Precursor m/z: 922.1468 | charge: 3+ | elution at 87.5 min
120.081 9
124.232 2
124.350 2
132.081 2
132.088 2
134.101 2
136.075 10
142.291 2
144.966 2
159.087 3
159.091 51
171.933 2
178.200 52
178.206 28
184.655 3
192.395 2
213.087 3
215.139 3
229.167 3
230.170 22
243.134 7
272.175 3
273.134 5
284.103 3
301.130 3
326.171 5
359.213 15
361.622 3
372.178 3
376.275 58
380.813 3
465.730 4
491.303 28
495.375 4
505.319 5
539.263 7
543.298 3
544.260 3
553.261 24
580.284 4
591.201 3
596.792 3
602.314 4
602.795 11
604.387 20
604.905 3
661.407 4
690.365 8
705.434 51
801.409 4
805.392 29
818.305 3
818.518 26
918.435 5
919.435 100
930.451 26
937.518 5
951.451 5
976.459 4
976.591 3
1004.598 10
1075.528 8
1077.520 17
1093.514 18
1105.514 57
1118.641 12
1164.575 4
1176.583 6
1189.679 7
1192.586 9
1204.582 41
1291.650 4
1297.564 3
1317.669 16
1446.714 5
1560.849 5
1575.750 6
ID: [TMT6plex]-EPSFDNWVIEEANWLTLDK[TMT6plex], confident
Modified residues: a TMT 6/10/11-plex tag on the N-terminus and a TMT 6/10/11-plex tag on K19 | Calculated monoisotopic mass: 2763.4161 Da | Precursor mass error: +0.9 ppm | Share of listed intensity explained: 66% | Bonds covered: 17 of 18 | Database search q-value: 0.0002 | Protein match: Glycine N-methyltransferase (Gnmt, Q9QXF8) | Location: 105-123 | Species: Mus musculus | Stretches of unproven order: P2-S3
Ion assignments:
- y1, 376.28
- y2, 491.30
- y3, 604.39
- y4, 705.43
- y5, 818.52
- y6, 1004.60
- y7, 1118.64
- y8, 1189.68
- y11, 1560.85
- b1, 359.21
- b3, 543.30
- b4, 690.37
- b5, 805.39
- b6, 919.44
- b7, 1105.51
- b8, 1204.58
- b9, 1317.67
- b10, 1446.71
- b11, 1575.75
- a7, 1077.52
- a8, 1176.58
- int LT, 215.14
- int IE, 243.13
- int NW-CO, 273.13
- int NW, 301.13
- int IEE, 372.18
- immonium F, 120.08
- immonium W, 159.09
- intact tag, 230.17
Probably mixed in: [TMT6plex]-WGEAGAEYVVESTGVFTTM[Oxidation]EK[TMT6plex]/3 at m/z 922.46, with y2 505.32, b3 602.31, b6 801.41, b7 930.45, b8 1093.51, b9 1192.59, b10 1291.65

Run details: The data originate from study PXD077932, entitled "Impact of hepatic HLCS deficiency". The sample analysed here came from Mus musculus. The sample: run type: fraction series; material: liver; genotype: Hlcs floxed; time: 24 h fasted; tmt mix: eGFP-injected control and iCre-injected Hlcs liver knockout; fraction: 4. Enzyme used for proteolysis: trypsin. The measurements used Orbitrap Fusion Lumos as the mass spectrometer and HCD for fragmentation.